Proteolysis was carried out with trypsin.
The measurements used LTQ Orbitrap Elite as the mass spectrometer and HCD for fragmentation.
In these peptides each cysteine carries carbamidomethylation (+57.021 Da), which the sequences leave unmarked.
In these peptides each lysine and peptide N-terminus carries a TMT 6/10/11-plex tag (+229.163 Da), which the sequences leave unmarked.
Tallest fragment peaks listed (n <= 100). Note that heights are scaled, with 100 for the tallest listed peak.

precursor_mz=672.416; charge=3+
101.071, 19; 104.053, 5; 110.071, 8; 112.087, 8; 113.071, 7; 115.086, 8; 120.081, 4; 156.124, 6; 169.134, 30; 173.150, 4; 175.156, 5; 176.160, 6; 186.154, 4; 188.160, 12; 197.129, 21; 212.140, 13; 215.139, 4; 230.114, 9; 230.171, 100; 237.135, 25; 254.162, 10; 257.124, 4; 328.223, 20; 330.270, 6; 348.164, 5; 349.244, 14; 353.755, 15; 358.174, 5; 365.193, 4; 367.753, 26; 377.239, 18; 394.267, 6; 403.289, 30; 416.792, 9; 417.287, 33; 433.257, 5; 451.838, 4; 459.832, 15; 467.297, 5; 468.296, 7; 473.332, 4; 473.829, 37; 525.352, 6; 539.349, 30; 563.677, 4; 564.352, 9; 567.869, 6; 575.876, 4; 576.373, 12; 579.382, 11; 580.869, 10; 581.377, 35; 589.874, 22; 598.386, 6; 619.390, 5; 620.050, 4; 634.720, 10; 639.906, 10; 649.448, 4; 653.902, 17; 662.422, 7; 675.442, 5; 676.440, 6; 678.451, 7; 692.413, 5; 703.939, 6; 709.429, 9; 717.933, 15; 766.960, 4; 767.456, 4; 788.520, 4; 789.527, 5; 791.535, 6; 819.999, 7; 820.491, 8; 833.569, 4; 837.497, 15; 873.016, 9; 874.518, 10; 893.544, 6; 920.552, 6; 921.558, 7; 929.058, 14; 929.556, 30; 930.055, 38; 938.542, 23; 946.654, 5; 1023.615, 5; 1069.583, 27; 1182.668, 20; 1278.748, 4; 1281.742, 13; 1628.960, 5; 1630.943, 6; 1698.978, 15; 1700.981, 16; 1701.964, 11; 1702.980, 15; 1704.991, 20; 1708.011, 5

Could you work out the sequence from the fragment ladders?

At charge 3+, a precursor m/z of 672.416 gives a neutral mass of 2014.226 Da.

With water plus a proton (19.018) as the starting point, the y ladder from the C-terminus reads:
y? 328.223: +309.205 = residues left unassigned
y? 581.377: +253.154 = a gap that may be P + R (this step gives no order)
y? 709.429: +128.052 = Q
y? 837.497: +128.068 = Q
y? 938.542: +101.045 = T
y? 1069.583: +131.041 = M
y? 1182.668: +113.085 = L/I
y? 1281.742: +99.074 = V
Intact peptide (MH+) less the final y ion: 733.49 = a gap that may be F + K(+229.16), after taking off the terminal +229.16 (this step gives no order)

b-ion series, N-terminus onward, starting at 1.007 (a proton):
b1 377.239: +376.232 = F with the terminal +229.16
b3 833.569: +456.330 = a gap that may be K(+229.16) + V (this step gives no order)
b4 946.654: +113.085 = L/I

The complement of y 1281.742 lies 357.26 from b 377.239: K(+229.16)

Result: FKVLMTQQ[gap 253.154][gap 309.205], incomplete where a mass is shown. I and L are not distinguished.

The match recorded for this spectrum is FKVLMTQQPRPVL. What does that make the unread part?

253.154 = PR (calculated 253.154)
309.205 = PVL (calculated 309.205)
Calculated mass 2014.217 Da; observed 2014.226 Da.

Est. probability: 99%
Assigned peaks: 101.071 immonium Q, 104.053 immonium M, 112.087 immonium R-NH3, 120.081 immonium F, 230.171 cleaved tag, 328.223 y3+, 349.244 a1+, 358.174 internal-TQQ, 367.753 b2++, 377.239 b1+, 417.287 b3++, 467.297 y4-NH3+, 473.829 b4++, 539.349 b5++, 564.352 y5-NH3+, 580.869 b6-H2O++, 581.377 y5+, 589.874 b6++, 653.902 b7++, 692.413 y6-NH3+, 709.429 y6+, 717.933 b8++, 819.999 y12++, 833.569 b3+, 837.497 y7+, 938.542 y8+, 946.654 b4+, 1069.583 y9+, 1182.668 y10+, 1281.742 y11+